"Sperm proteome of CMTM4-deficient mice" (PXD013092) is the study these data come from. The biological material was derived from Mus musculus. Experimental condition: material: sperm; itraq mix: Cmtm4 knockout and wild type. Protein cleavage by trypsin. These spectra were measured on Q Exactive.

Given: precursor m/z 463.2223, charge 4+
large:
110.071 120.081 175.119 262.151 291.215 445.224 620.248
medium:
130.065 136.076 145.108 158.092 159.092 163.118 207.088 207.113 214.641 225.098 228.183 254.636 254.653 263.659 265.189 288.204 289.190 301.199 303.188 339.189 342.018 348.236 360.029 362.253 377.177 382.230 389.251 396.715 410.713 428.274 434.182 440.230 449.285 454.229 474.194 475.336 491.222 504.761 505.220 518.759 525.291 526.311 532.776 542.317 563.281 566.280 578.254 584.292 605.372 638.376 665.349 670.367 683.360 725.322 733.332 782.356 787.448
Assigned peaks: 110.071 is Imm-H, 120.081 is Imm-F, 262.151 is y2, 445.224 is b8-H2O++, 175.119 is y1, 454.229 is b8++, 145.108 is cleaved tag, 566.280 is b5-H2O, 410.713 is b7++, 665.349 is b6-H2O, 578.254 is y5, 158.092 is y1-NH3, 491.222 is y4, 683.360 is b6, 518.759 is b9-H2O++, 225.098 is int. HS, 584.292 is b5, 377.177 is y3, 725.322 is y6, 339.189 is b2, 563.281 is b10++, 207.088 is int. HS-H2O, 474.194 is y4-NH3
Best match: [+144.1021]-GHSASVHSFAFSNDSR
ID confidence: 99%
Alternative assignments: none in contention
Mods: an iTRAQ 4-plex tag on the N-terminus | Intensity explained: 49% | Bonds covered: 11 of 15 | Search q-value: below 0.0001 | From protein: Transducin beta-like protein 2 (Tbl2, Q9R099) | Residues: 273-288 | Observed mass: 1848.860 Da